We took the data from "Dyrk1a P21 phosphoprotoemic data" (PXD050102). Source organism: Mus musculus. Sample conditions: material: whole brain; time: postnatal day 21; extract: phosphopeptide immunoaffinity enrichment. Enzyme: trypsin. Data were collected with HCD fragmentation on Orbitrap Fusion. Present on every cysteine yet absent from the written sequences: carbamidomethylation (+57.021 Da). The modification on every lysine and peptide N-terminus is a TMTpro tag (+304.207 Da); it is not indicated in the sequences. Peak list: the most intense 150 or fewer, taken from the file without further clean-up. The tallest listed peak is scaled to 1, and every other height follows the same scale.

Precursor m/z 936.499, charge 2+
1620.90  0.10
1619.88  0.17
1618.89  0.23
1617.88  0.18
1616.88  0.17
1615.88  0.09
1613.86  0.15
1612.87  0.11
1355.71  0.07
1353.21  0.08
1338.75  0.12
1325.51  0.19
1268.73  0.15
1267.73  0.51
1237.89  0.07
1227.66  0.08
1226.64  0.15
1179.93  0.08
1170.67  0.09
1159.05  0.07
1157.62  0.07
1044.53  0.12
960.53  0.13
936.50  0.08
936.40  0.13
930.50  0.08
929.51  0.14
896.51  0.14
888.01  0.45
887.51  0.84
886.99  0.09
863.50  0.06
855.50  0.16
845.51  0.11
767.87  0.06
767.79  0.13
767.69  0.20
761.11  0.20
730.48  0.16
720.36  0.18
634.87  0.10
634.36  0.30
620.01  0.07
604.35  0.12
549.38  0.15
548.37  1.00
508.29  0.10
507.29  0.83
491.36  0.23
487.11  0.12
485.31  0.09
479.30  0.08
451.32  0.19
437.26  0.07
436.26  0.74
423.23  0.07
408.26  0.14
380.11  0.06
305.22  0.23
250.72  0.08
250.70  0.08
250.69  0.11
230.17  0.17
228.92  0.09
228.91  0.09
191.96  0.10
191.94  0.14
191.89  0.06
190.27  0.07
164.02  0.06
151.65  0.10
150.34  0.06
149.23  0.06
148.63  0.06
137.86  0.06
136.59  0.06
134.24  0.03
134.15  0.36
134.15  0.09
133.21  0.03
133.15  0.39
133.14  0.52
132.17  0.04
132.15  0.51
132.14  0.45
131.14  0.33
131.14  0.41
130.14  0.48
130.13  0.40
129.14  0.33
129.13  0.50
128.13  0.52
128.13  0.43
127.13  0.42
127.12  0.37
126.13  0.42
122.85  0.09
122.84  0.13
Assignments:
y1 451.32
y2 548.37
b1 436.26
b2 507.29
b3 604.35
b6 929.51
b7 1044.53
b8 1157.62
y4-H3PO4 730.48
y5-H3PO4 845.51
y6-H3PO4 960.53
y8-H3PO4 1170.67
y9-H3PO4 1267.73
y9-H3PO4++ 634.36
y10-H3PO4 1338.75
b9-H3PO4 1226.64
a1 408.26
a2 479.30
parent-H3PO4++ 887.51
parent++ 936.50
internal PPID 423.23
cleaved tag 305.22
reporter 126.13
reporter 127.12
reporter 127.13
reporter 128.13
reporter 128.13
reporter 129.13
reporter 129.14
reporter 130.13
reporter 130.14
reporter 131.14
reporter 131.14
reporter 132.14
reporter 132.15
reporter 133.14
reporter 133.15
reporter 134.15
reporter 134.15
b1 M+1 437.26
b2 M+1 508.29
y2 M+1 549.38
y9-H3PO4++ M+1 634.87
parent-H3PO4++ M+1 888.01
b9-H3PO4 M+1 1227.66
y9-H3PO4 M+1 1268.73
Peptide: MAPPIDDLS(ph)PK
Probability correct: 0.99
PTMs: phosphorylation on S9; Calculated monoisotopic mass: 1870.9761 Da; Share of listed intensity explained: 72%; Neutral mass: 1870.983 Da